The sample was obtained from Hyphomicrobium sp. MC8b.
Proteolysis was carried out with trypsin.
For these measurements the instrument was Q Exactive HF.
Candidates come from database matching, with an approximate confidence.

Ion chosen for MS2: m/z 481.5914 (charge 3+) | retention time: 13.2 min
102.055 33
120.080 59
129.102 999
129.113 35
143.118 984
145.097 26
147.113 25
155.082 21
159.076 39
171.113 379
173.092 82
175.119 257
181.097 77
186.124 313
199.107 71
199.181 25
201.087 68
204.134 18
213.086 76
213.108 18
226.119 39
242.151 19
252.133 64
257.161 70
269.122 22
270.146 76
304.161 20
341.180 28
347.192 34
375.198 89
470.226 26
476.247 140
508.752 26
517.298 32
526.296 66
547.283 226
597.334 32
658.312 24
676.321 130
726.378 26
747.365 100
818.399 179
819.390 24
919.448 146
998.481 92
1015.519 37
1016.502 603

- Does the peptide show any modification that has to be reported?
  Yes. The peptide carries the following: deamidation on Q14.

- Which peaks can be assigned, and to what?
  y1 +R	175.12
y2 +Q[+0.9840]	304.16
y3 +A	375.20
y4 +T	476.25
y5 +A	547.28
y6 +E	676.32
y7 +A	747.37
y8 +A	818.40
y9 +T	919.45
y10 +P	1016.50
y10++	508.75
b2 +AV	171.11
b3 +A	242.15
y6-H2O	658.31
y10-H2O	998.48
a2	143.12
int. TA-CO	145.10
int. TA-H2O	155.08
int. TA	173.09
int. PT-H2O	181.10
int. GK	186.12
int. PT	199.11
int. AE	201.09
int. PTA-H2O	252.13
int. AGK	257.16
int. PTA	270.15
int. PTAA	341.18
int. PTAAE	470.23
E immonium	102.06
R immonium	129.11

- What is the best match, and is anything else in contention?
  AVAGKPTAAEATAQ[+0.9840]R, 0.99